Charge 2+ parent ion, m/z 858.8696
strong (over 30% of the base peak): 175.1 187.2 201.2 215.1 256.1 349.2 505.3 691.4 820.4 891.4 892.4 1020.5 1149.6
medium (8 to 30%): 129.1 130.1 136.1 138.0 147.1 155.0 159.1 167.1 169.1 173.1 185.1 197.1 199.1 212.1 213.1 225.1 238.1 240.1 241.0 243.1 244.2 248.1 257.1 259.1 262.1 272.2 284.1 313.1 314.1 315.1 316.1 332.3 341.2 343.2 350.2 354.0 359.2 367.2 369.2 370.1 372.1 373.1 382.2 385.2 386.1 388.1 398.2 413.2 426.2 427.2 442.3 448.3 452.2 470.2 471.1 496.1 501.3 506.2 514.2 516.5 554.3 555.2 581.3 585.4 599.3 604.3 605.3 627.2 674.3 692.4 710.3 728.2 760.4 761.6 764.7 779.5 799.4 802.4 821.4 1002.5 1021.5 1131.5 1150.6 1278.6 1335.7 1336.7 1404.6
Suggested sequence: TLS(ph)GEEEAESVGVSSR
Match confidence: 95%
Next best: none close
Modified residues: phosphorylation on S3
Molecular formula: C65H110N19O33P
Cleavages seen: 14 of 15
From protein: BLOC-1-related complex subunit 6 (Borcs6, Q9D6W8)
Protein positions: 41-56
Neutral mass: 1715.725 Da
Residues the ladder does not order: T1-L2
Fragment matches:
- y1, 175.1
- a2, 187.2
- b2-H2O, 197.1
- b2, 215.1
- y2, 262.1
- b3-H3PO4, 284.1
- b4-H3PO4, 341.2
- y3, 349.2
- y3+i, 350.2
- b3, 382.2
- y4, 448.3
- b5-H3PO4, 470.2
- b5-H3PO4+i, 471.1
- y5, 505.3
- y5+i, 506.2
- b6-H3PO4, 599.3
- y6, 604.3
- y6+i, 605.3
- y7-NH3, 674.3
- y7, 691.4
- y7+i, 692.4
- b7-H3PO4, 728.2
- b8-H3PO4 or y15-H2O(2+), 799.4
- y8-H2O, 802.4
- y8, 820.4
- y8+i, 821.4
- y9, 891.4
- y9+i, 892.4
- y10-H2O, 1002.5
- y10, 1020.5
- y10+i, 1021.5
- y11-H2O, 1131.5
- y11, 1149.6
- y11+i, 1150.6
- y12, 1278.6
- y13, 1335.7
- y13+i, 1336.7
- y14-H3PO4, 1404.6

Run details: In terms of species, the sample is from Mus musculus. Note that the instrument was Orbitrap Fusion Lumos. Fragment masses are of low resolution, good to about 0.5 m/z.